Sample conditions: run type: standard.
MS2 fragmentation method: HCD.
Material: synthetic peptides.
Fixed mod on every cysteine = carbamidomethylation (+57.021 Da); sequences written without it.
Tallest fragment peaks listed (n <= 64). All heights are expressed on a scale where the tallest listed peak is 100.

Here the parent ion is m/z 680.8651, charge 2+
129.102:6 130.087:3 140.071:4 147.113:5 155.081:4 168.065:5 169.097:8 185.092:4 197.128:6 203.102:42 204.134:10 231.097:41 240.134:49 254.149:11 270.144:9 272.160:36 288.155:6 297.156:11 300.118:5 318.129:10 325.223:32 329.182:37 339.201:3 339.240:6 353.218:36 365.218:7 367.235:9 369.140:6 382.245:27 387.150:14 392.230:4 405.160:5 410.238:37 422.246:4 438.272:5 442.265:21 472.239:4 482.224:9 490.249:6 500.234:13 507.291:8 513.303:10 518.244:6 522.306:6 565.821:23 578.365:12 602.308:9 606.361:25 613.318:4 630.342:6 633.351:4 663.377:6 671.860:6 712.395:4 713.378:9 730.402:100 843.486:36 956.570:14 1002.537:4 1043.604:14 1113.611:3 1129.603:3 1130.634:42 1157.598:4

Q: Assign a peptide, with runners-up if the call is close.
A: {"TESSLLPRCLGK": "near certain, 99%"}

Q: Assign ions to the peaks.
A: {"y1": 147.113, "y2": 204.134, "y5": 633.351, "y6": 730.402, "y7": 843.486, "y7++": 422.246, "y8": 956.570, "y9": 1043.604, "y9++": 522.306, "y10": 1130.634, "y10++": 565.821, "y11++": 630.342, "b2": 231.097, "b3": 318.129, "b4": 405.160, "b5": 518.244, "b10": 1157.598, "y1-H2O": 129.102, "y1-NH3": 130.087, "y6-NH3": 713.378, "y9-H2O++": 513.303, "y10-NH3": 1113.611, "b3-H2O": 300.118, "b4-H2O": 387.150, "b5-H2O": 500.234, "b6-H2O": 613.318, "a2": 203.102, "a5": 490.249, "a10": 1129.603, "prec-H2O++": 671.860, "internal-SSL-H2O": 270.144, "internal-SSL": 288.155}

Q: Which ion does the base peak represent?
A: m/z 730.402 is labelled y6, which refers to the last 6 residues (PRCLGK), charge 1+.

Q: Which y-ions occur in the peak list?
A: y1, y2, y5, y6, y7, y8, y9, y10 and y11.